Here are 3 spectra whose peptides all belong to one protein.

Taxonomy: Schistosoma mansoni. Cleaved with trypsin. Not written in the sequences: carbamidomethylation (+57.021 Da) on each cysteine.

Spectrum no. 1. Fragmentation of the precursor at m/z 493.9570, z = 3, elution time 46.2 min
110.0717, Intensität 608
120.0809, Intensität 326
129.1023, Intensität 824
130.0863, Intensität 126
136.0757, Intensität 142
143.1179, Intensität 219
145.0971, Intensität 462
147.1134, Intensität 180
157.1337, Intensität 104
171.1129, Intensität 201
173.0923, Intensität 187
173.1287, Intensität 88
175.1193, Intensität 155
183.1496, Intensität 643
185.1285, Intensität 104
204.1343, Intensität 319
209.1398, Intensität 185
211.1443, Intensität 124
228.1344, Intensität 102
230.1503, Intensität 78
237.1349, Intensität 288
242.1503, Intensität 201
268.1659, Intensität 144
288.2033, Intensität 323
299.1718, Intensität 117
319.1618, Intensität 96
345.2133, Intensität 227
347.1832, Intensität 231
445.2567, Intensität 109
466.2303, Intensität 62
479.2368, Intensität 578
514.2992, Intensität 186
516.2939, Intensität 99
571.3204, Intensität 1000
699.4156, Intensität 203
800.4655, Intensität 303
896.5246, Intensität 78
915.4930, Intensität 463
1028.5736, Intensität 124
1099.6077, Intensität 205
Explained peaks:
ion	m/z
y1+ +R	175.1193
y2+ +I	288.2033
y4+ +PE	514.2992
y5+ +G	571.3204
y6+ +K	699.4156
y7+ +T	800.4655
y8+ +D	915.4930
y9+ +L	1028.5736
y10+ +A	1099.6077
b2+ +PI	211.1443
b3+ +G	268.1659
a2+	183.1496
int(GIA)	242.1503
Top candidate: PIGIALDTKGPEIR
Confidence: 0.99

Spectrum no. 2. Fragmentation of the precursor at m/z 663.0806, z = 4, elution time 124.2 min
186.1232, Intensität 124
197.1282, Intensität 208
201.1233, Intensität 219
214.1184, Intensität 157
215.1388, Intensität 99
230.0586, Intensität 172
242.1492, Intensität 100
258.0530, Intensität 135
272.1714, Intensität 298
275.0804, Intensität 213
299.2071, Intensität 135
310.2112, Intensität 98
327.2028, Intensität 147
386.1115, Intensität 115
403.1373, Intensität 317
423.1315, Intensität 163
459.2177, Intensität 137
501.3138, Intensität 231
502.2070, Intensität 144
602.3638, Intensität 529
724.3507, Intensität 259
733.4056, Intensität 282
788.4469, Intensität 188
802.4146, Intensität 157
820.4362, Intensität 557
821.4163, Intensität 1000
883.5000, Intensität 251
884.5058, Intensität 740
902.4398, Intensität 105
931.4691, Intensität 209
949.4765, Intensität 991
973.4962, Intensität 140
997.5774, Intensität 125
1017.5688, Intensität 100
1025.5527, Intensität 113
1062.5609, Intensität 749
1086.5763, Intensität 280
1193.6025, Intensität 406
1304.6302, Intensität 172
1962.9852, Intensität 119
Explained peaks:
ion	m/z
y2+ +PR	272.1714
y4+ +TK	501.3138
y5+ +T	602.3638
y6+ +M	733.4056
y7+ +S	820.4362
y8+ +E	949.4765
y9+ +L	1062.5609
y10+ +M	1193.6025
y17+	1962.9852
b2+ +CN	275.0804
b3+ +Q	403.1373
b4+ +V	502.2070
y8-H2O+	931.4691
y11-NH3+	1304.6302
b2-NH3+	258.0530
b3-NH3+	386.1115
int(GK)	186.1232
int(PV)	197.1282
int(PVI)	310.2112
int(TKP)	327.2028
Top candidate: CNQVGKPVICATQMLESMTTKPR
Confidence: 0.99

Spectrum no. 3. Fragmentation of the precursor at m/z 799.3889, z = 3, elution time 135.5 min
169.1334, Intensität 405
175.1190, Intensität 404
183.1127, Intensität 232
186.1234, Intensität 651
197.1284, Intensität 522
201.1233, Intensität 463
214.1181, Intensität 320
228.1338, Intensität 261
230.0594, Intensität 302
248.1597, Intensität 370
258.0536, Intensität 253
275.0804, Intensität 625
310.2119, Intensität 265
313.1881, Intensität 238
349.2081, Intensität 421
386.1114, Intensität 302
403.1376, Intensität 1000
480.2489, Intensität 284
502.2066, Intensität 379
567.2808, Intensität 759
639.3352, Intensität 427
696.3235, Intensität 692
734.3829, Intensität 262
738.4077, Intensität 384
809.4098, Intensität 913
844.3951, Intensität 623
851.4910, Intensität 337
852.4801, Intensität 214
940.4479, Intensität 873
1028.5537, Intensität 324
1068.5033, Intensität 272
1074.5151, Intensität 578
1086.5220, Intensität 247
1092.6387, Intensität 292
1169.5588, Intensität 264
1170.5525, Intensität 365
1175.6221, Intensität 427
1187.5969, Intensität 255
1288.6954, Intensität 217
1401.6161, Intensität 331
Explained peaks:
ion	m/z
y2+ +TK	248.1597
y3+ +T	349.2081
y4+ +M	480.2489
y5+ +S	567.2808
y6+ +E	696.3235
y7+ +L	809.4098
y8+ +M	940.4479
y9+ +Q	1068.5033
y10+ +T	1169.5588
b2+ +CN	275.0804
b3+ +Q	403.1376
b4+ +V	502.2066
b2-NH3+	258.0536
b3-NH3+	386.1114
int(PV-CO)	169.1334
int(GK)	186.1234
int(PV)	197.1284
int(QV)	228.1338
int(PVI)	310.2119
y10+ 13C	1170.5525
Top candidate: CNQVGKPVICATQMLESMTTK
Confidence: 0.99

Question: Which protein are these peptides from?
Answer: Pyruvate kinase (A0A3Q0KH21).

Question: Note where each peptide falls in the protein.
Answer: PIGIALDTKGPEIR (119-132), CNQVGKPVICATQMLESMTTK (329-349), CNQVGKPVICATQMLESMTTKPR (329-351).

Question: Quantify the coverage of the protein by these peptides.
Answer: Of the 561 residues in the protein, the peptides cover 37, or 7%.